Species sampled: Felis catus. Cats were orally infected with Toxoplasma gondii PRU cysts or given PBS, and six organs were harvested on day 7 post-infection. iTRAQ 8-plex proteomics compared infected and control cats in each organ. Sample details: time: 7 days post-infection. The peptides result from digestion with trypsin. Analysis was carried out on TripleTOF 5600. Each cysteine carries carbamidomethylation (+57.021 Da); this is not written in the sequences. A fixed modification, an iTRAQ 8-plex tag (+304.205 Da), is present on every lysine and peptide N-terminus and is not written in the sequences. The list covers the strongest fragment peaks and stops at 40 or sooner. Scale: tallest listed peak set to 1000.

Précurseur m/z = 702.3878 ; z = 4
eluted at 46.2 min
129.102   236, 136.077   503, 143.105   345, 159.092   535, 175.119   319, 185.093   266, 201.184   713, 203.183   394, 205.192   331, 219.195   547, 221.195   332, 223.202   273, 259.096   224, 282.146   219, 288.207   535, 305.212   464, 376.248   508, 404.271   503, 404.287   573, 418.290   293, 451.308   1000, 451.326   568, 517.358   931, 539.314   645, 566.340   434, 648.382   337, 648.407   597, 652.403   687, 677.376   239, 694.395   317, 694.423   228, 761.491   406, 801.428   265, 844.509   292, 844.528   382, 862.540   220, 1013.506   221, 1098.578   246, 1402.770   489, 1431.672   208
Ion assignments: y1 +K 451.326, y2 +D 566.340, y3 +Q 694.395, b1 +V 404.287, b2 +L 517.358, b3 +M 648.407, b4 +L 761.491, b5 +T 862.540, y3-NH3 677.376, b5-H2O 844.528, PPS internal 282.146, intact tag 305.212
Call: VLMLTLQNDPPSLETGVQDK
Estimated probability: 0.90
Monoisotopic mass: 2805.5408 Da
Mass error: -6.6 ppm
Backbone bonds with an ion: 8 of 19
From protein: Serine/threonine-protein kinase OSR1 (OXSR1, A0ABI7WPD7)
Protein positions: 235-254
Organism: Felis catus
Observed mass: 2805.522 Da
Order not shown by the fragments: L6-V17